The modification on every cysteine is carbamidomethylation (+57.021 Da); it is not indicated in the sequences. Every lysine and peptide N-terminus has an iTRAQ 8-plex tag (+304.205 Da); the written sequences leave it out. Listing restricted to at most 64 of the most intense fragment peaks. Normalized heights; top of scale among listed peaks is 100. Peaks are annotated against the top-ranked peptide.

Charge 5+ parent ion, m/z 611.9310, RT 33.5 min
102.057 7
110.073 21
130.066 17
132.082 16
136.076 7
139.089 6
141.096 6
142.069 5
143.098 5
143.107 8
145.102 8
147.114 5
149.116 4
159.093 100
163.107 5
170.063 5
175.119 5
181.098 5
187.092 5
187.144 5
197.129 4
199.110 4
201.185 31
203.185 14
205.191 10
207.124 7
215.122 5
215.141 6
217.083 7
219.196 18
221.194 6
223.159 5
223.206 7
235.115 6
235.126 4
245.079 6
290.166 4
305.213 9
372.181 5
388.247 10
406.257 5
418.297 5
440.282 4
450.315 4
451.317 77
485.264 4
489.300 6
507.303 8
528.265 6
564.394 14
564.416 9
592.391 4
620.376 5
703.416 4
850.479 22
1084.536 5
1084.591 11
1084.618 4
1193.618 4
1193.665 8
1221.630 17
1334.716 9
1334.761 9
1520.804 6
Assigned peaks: immonium H = 110.073; immonium W = 159.093; int. PH-CO = 207.124; int. PH = 235.115; cleaved tag = 305.213; b1 = 406.257; y1 = 451.317; b2-H2O = 489.300; b2 = 507.303; int. PTLTD = 528.265; y2 = 564.394; a3 = 592.391; b3 = 620.376; b4-H2O = 703.416; b5 = 850.479; b7 = 1084.591; b8 = 1221.630; b9 = 1334.716; b10 = 1520.804
Proposed peptide: TTITEPHHIWPTLTDEEWIK [fairly confident]
Formula: C127[13C]14H215N33[15N]2O40
Intensity explained: 51%
Bonds covered: 10 of 19
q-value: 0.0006
From protein: MPN domain-containing protein (PRPF8, A0ABI8AJX8)
Residues: 1994-2013
Measured neutral mass: 3054.619 Da
Order not shown by the fragments: T4-E5, P6-H7, P11-W18

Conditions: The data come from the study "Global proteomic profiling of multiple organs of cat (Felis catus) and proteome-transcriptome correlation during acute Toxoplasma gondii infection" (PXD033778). The sample originates from Felis catus. Sample conditions: time: 7 days post-infection. The proteins were cleaved with trypsin. The data come from TripleTOF 5600.